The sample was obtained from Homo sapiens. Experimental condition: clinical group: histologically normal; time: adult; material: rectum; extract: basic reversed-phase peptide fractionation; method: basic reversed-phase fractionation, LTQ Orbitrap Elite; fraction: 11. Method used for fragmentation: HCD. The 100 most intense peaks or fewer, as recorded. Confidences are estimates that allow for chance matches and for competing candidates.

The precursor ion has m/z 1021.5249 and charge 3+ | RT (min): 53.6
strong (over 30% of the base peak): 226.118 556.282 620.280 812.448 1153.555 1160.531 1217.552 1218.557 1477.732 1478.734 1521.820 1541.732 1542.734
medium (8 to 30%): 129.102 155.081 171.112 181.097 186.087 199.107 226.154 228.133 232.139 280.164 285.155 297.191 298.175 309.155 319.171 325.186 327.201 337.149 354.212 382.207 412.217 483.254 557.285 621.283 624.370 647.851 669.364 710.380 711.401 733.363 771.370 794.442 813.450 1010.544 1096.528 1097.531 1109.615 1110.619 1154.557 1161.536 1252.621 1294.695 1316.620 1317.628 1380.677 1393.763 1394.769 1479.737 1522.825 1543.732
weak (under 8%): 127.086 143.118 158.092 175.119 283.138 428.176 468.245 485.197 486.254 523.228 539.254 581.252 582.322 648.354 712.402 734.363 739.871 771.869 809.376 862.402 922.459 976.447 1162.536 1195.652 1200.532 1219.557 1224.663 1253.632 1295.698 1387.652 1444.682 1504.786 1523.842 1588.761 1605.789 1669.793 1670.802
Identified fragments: {"175.119": "y1", "232.139": "y2", "319.171": "y3", "523.228": "y5", "620.280": "y6", "733.363": "y7", "862.402": "y8", "976.447": "y9", "1160.531": "y11", "1217.552": "y12", "1316.620": "y13", "1387.652": "y14", "1444.682": "y15", "1541.732": "y16", "771.370": "y16(2+)", "1669.793": "y17", "199.107": "b2", "327.201": "b3", "624.370": "b6", "711.401": "b7", "812.448": "b8", "1010.544": "b10", "1109.615": "b11", "1294.695": "b13", "647.851": "b13(2+)", "1393.763": "b14", "1521.820": "b15", "158.092": "y1-17", "556.282": "y6-64", "669.364": "y7-64", "1096.528": "y11-64", "1153.555": "y12-64", "1200.532": "y12-17", "1252.621": "y13-64", "1380.677": "y15-64", "1477.732": "y16-64", "1605.789": "y17-64", "181.097": "b2-18", "794.442": "b8-18", "1504.786": "b15-17", "171.112": "a2", "127.086": "internal PG-28", "155.081": "internal PG", "186.087": "internal NA", "226.118": "internal QP", "226.154": "internal PK", "228.133": "internal VQ", "280.164": "internal PTV-18", "283.138": "internal QPG", "285.155": "internal VNA", "298.175": "internal PTV", "325.186": "internal VQP", "382.207": "internal VQPG", "412.217": "internal PTVN", "428.176": "internal PSNE", "483.254": "internal PTVNA", "486.254": "internal PTVST", "582.322": "internal PTVNAV", "557.285": "y6-64 iso1", "621.283": "y6 iso1", "648.354": "b13(2+) iso1", "712.402": "b7 iso1", "734.363": "y7 iso1", "771.869": "y16(2+) iso1", "813.450": "b8 iso1", "1097.531": "y11-64 iso1", "1110.619": "b11 iso1", "1154.557": "y12-64 iso1", "1161.536": "y11 iso1", "1162.536": "y11 iso2", "1218.557": "y12 iso1", "1219.557": "y12 iso2", "1253.632": "y13-64 iso1", "1295.698": "b13 iso1", "1317.628": "y13 iso1", "1394.769": "b14 iso1", "1478.734": "y16-64 iso1", "1479.737": "y16-64 iso2", "1522.825": "b15 iso1", "1542.734": "y16 iso1", "1543.732": "y16 iso2", "1670.802": "y17 iso1"}
Top candidate: TPKPTVSTPTVNAVQPGAVGPSNELPGM(ox)SGR (confidence 0.99)
PTMs: oxidation on M28 | Formula: C130H216N38O45S | Error: +0.9 ppm | From protein: Synaptopodin-2 (SYNPO2, Q9UMS6) | Position in protein: 841-871 | Species: Homo sapiens | Precursor neutral mass: 3061.553 Da | Stretches of unproven order: T1-P2, P4-V6, P9-T10, N12-A13, P21-S22, G27-M28